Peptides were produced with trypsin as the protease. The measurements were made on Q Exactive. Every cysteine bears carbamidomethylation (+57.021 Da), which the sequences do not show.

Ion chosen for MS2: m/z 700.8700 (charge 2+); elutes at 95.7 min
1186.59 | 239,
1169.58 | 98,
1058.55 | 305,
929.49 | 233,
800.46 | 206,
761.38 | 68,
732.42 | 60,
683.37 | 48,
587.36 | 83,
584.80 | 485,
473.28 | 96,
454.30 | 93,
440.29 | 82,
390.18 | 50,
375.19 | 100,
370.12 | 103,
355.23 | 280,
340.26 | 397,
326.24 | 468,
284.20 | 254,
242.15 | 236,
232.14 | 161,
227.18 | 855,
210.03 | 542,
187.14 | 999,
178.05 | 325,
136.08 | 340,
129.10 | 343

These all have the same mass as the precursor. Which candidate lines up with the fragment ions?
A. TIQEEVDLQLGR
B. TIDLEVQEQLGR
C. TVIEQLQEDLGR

Which one? A, TIQEEVDLQLGR. Matched ions (b and y): 7 for A, 4 for B and 2 for C.

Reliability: firm
Interpreted peaks:
187.14  a2+
232.14  y2+
355.23  int LQL
473.28  y4+
584.80  y10-H2O++
683.37  y6-H2O+
800.46  y7+
929.49  y8+
1058.55  y9+
1169.58  b10+
1186.59  y10+